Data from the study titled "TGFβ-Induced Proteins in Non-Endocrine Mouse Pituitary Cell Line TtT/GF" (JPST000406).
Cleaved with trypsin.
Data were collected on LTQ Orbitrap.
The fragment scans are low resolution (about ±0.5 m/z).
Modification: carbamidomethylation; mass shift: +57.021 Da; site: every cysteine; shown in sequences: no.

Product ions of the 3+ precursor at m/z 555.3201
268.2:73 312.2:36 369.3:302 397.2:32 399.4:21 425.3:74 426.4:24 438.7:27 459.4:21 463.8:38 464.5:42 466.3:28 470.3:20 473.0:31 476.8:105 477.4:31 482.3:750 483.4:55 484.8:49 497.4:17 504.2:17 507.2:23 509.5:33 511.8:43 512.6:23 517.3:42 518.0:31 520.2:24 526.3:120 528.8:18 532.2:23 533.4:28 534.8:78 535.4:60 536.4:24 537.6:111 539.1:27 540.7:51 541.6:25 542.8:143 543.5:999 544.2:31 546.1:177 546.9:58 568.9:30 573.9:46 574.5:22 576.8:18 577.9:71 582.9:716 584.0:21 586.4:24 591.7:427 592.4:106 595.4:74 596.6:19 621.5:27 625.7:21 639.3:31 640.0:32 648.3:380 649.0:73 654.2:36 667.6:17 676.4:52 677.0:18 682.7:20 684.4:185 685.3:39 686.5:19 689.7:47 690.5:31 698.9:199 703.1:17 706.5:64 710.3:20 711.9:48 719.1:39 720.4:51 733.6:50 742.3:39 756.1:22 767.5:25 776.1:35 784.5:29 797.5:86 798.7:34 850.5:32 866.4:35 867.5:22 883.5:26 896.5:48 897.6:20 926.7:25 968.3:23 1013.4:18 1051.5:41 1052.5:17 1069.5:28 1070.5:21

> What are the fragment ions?
y2 268.2, y3 369.3, y4 482.3, y4 M+1 483.4, b10-18(2+) 526.3, b11-18(2+) 582.9, b11(2+) 591.7, y5 595.4, y5 M+1 596.6, b12(2+) 648.3, b13(2+) 698.9, b7 720.4, y7 797.5, y7 M+1 798.7

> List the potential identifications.
K[Label:13C(6)]GTDVNVFTTILTSR[Label:13C(6)]
Confidence: 0.99

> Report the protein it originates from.
Annexin A1 (Anxa1, P10107), residues 214 to 228.

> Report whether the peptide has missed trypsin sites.
No missed cleavages.